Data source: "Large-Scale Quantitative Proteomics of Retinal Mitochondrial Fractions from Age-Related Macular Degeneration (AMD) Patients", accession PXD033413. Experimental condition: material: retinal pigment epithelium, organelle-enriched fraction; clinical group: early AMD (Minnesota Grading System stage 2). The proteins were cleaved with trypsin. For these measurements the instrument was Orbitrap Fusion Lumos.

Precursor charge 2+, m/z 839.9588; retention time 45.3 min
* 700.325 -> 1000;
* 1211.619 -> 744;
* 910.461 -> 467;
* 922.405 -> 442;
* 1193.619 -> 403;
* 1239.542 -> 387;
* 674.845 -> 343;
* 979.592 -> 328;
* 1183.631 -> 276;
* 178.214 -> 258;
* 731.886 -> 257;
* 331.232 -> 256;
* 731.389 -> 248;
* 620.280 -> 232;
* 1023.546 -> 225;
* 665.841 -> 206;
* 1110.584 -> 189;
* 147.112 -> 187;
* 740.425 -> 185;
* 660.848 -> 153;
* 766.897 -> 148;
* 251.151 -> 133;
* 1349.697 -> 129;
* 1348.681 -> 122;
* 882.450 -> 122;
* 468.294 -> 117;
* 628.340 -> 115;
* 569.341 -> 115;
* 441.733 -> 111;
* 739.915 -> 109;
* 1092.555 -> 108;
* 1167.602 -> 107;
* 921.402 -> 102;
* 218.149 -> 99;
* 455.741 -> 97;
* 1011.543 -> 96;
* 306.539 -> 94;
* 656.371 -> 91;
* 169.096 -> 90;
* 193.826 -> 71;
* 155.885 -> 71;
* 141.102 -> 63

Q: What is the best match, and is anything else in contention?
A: AELRDDPIISTHLAK [99%]

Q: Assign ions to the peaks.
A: 147.11 [y1]; 218.15 [y2]; 331.23 [y3]; 468.29 [y4]; 569.34 [y5]; 656.37 [y6]; 979.59 [y9]; 739.92 [y13++]; 700.33 [b6]; 910.46 [b8]; 1023.55 [b9]; 1110.58 [b10]; 1211.62 [b11]; 1348.68 [b12]; 674.85 [b12++]; 731.39 [b13++]; 766.90 [b14++]; 1092.56 [b10-H2O]; 1193.62 [b11-H2O]; 665.84 [b12-H2O++]; 1183.63 [a11]; 251.15 [HL internal]; 731.89 [b13++ isotope]

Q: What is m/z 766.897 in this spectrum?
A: It is b14++ at m/z 766.897: the first 14 residues (AELRDDPIISTHLA), charge 2+.

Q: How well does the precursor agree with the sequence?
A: -1.2 ppm, based on a calculated m/z of 839.9598.

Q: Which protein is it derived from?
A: 26S proteasome non-ATPase regulatory subunit 11 (PSMD11, O00231), residues 311 to 325.

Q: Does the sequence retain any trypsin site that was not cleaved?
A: 1 in total, after R4.